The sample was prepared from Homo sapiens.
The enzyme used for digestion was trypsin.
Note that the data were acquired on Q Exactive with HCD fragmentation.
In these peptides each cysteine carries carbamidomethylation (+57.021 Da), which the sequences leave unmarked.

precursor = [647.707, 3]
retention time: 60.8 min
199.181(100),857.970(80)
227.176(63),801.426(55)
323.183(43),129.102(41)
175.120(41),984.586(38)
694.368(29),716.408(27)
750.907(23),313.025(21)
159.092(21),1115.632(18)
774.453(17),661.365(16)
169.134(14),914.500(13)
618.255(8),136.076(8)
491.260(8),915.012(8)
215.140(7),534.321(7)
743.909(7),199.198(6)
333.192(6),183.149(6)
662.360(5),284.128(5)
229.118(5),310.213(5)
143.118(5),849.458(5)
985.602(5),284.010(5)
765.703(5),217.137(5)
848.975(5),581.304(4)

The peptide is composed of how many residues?
It contains 18 residues.

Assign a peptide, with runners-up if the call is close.
  LLLN(+0.98)N(+0.98)GAKMPILGLGTWK [very strong]

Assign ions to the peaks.
129.10 → y1-H2O
159.09 → immonium W
199.18 → a2
227.18 → b2
229.12 → internal LN(+0.98)
333.19 → y2
491.26 → y4
661.37 → y6
743.91 → y14²⁺
774.45 → y7
801.43 → y15²⁺
848.98 → y16-H2O²⁺
849.46 → y16-NH3²⁺
857.97 → y16²⁺
914.50 → y17²⁺
984.59 → y9
1115.63 → y10

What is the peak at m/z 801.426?
The ion at m/z 801.426 is y15²⁺, corresponding to the last 15 residues (NNGAKMPILGLGTWK), charge 2+.

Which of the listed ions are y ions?
y2, y4, y6, y7, y9, y10, y14, y15, y16 and y17.

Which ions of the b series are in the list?
b2.